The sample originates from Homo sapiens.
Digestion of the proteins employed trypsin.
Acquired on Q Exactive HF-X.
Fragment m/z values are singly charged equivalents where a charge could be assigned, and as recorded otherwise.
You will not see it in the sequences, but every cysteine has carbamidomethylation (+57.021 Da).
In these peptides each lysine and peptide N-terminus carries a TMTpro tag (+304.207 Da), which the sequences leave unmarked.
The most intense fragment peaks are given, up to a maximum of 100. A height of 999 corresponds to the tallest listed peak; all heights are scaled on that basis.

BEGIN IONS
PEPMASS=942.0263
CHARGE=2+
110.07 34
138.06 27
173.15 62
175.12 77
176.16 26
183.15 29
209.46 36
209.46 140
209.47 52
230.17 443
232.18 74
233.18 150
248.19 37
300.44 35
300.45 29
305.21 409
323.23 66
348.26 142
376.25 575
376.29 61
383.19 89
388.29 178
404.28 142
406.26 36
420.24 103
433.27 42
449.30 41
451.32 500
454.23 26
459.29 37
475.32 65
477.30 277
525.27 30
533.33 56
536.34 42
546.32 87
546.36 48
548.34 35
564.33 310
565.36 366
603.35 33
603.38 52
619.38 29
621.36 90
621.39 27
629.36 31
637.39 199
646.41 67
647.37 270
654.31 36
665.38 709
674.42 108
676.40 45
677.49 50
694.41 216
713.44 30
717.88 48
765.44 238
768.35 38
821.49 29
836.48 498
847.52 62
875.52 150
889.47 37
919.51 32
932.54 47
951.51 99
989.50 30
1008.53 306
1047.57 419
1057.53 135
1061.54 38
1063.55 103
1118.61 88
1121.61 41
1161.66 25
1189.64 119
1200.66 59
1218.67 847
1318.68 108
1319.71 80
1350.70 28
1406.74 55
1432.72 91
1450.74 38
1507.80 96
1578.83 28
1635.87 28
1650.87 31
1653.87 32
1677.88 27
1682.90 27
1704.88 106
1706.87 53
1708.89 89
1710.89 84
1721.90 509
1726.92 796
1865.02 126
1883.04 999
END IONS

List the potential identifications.
1) ATSTPLGDAAENK (0.99)

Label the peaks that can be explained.
y1 at 451.32, y2 at 565.36, y3 at 694.41, y4 at 765.44, y5 at 836.48, y6 at 951.51, y7 at 1008.53, y8 at 1121.61, y9 at 1218.67, y10 at 1319.71, y11 at 1406.74, y12 at 1507.80, b1 at 376.25, b2 at 477.30, b3 at 564.33, b4 at 665.38, b6 at 875.52, b7 at 932.54, b8 at 1047.57, b9 at 1118.61, b10 at 1189.64, b11 at 1318.68, b12 at 1432.72, y2-NH3 at 548.34, y3-H2O at 676.40, y9-H2O at 1200.66, b2-H2O at 459.29, b3-H2O at 546.32, b4-H2O at 647.37, a1 at 348.26, a2 at 449.30, a3 at 536.34, a4 at 637.39, a6 at 847.52, precursor at 1883.04, internal-PLGD at 383.19, internal-PLGDA at 454.23, internal-PLGDAA at 525.27, cleaved tag at 305.21

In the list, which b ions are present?
b1, b2, b3, b4, b6, b7, b8, b9, b10, b11 and b12.

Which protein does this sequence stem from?
3-oxoacyl-[acyl-carrier-protein] synthase, mitochondrial (OXSM, Q9NWU1), residues 349 to 361.